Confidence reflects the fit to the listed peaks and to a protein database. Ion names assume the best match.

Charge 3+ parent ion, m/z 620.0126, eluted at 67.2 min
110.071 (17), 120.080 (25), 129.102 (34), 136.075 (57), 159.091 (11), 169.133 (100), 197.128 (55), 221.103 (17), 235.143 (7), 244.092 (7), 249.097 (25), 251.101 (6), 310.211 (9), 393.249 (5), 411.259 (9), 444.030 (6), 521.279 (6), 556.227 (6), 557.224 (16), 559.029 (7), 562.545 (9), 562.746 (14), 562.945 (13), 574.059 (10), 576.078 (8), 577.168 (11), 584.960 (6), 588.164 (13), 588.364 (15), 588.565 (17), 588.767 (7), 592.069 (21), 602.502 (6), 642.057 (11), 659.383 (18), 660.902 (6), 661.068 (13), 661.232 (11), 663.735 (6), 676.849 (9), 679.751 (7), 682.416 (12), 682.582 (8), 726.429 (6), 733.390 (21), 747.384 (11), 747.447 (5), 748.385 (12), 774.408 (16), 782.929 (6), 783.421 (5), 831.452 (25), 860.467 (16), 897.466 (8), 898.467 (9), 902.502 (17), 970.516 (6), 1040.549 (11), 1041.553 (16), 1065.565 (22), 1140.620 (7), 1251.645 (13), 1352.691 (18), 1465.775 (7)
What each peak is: y6 at 659.383 | y7 +D at 774.408 | y8 +K at 902.502 | y9 +Y at 1065.565 | y10 +W at 1251.645 | y11 +T at 1352.691 | y11(2+) at 676.849 | y12 +I at 1465.775 | y12(2+) at 733.390 | y13(2+) +V at 782.929 | y14(2+) +P at 831.452 | b2 +PV at 197.128 | b4 +PV at 393.249 | b13-NH3(2+) at 783.421 | a2 at 169.133 | PVI internal at 310.211 | PVIT internal at 411.259 | Imm-Y at 136.075 | Imm-W at 159.091
Proposed sequence: PVPVITWYKDNRLLSG [confident, 99%]
Mods: none
Formula: C87H136N22O23
Precursor error: +0.6 ppm
Cleavages seen: 9 of 15
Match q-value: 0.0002
Species: Homo sapiens
Observed mass: 1857.016 Da
Residues whose order the peaks leave open: P1-V2, N11-G16

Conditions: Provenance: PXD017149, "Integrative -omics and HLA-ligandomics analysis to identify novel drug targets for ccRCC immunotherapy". The sample was sourced from Homo sapiens. The sample: material: tumor tissue; clinical group: clear cell renal cell carcinoma; extract: HLA class II peptides (Tü39 and L243 immunoprecipitation). Digestion protocol: none (no protease). Data were collected with HCD fragmentation on LTQ Orbitrap.